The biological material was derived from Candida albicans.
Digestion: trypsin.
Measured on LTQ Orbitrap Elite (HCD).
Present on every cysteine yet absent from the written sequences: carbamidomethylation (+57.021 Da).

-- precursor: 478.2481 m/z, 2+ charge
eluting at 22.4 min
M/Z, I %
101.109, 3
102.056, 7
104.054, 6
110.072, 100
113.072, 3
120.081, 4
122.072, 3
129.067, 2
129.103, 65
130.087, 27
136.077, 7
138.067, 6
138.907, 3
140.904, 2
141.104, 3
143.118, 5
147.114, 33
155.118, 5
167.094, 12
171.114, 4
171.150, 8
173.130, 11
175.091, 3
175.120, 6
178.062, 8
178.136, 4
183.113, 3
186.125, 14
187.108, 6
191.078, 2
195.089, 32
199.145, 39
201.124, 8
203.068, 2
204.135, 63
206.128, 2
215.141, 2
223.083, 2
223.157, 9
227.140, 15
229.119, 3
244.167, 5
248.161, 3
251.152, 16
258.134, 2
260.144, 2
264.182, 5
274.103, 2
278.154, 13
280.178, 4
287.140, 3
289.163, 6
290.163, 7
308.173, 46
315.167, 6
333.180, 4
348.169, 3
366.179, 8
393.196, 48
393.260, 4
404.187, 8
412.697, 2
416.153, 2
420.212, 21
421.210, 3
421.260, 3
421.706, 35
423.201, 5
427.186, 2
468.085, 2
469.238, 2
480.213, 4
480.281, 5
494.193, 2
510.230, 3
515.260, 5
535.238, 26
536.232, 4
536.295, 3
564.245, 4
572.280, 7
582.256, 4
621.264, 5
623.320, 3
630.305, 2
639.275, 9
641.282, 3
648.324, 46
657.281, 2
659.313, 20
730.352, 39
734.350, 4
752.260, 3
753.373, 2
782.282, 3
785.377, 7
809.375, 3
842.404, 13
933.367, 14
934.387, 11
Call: LGHLDSEGK, 0.99
Elemental formula: C40H66N12O15; Precursor error: +4.8 ppm; Backbone bonds with an ion: 8 of 8; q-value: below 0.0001; Taxon: Candida albicans; Neutral mass: 954.482 Da
Identified fragments:
mz,ion
147.114,y1
204.135,y2
333.180,y3
420.212,y4
535.238,y5
648.324,y6
785.377,y7
393.196,y7++
842.404,y8
421.706,y8++
171.114,b2
308.173,b3
421.260,b4
623.320,b6
129.103,y1-H2O
130.087,y1-NH3
186.125,y2-H2O
187.108,y2-NH3
315.167,y3-H2O
412.697,y8-H2O++
290.163,b3-H2O
734.350,b7-H2O
143.118,a2
280.178,a3
393.260,a4
469.238,p-H2O++
167.094,int(GH-CO)
195.089,int(GH)
201.124,int(LD-CO)
203.068,int(DS)
223.157,int(HL-CO)
229.119,int(LD)
251.152,int(HL)
274.103,int(SEG)
366.179,int(HLD)
423.201,int(GHLD)
101.109,immonium K
102.056,immonium E
110.072,immonium H